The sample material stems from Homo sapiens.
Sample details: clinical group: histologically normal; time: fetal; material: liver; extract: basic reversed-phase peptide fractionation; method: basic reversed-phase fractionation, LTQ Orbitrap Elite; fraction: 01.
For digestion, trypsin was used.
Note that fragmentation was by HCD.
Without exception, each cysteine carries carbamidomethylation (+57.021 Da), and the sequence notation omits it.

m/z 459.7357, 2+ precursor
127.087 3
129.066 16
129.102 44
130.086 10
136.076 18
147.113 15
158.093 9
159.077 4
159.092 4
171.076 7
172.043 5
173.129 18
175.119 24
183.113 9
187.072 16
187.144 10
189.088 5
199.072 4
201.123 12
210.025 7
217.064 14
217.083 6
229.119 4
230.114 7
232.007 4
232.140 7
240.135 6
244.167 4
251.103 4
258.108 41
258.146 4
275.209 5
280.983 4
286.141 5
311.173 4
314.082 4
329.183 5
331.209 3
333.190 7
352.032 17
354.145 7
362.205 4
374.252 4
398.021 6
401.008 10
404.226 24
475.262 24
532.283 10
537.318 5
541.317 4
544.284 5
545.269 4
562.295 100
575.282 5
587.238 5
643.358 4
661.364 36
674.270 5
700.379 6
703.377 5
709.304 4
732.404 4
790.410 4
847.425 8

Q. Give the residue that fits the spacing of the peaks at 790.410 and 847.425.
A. Gap: 57.015 | Match: glycine (G) | Residue mass: 57.021

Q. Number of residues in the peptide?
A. The peptide is 10 residues long.

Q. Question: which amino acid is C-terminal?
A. R, arginine.

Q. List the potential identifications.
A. AGEVSAATGR [high, 99%]

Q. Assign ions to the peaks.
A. b2 = 129.066, y1-NH3 = 158.093, internal-SA = 159.077, y1 = 175.119, internal-GE = 187.072, internal-EV-CO = 201.123, internal-EV = 229.119, a3 = 230.114, y2 = 232.140, internal-VSA-H2O = 240.135, b3 = 258.108, internal-VSA = 258.146, internal-GEV = 286.141, internal-VSAA = 329.183, y3 = 333.190, y4 = 404.226, y5 = 475.262, y6-H2O = 544.284, y6-NH3 = 545.269, y6 = 562.295, y7-H2O = 643.358, y7 = 661.364, y8 = 790.410, y9 = 847.425

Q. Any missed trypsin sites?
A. No, none.

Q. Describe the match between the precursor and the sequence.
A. The calculated m/z is 459.7356, so the error is +0.2 ppm.

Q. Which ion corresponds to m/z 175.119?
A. The ion at m/z 175.119 is y1, corresponding to the last residue (R), charge 1+.

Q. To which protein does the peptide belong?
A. Cytochrome P450 7B1 (CYP7B1, O75881), residues 2 to 11.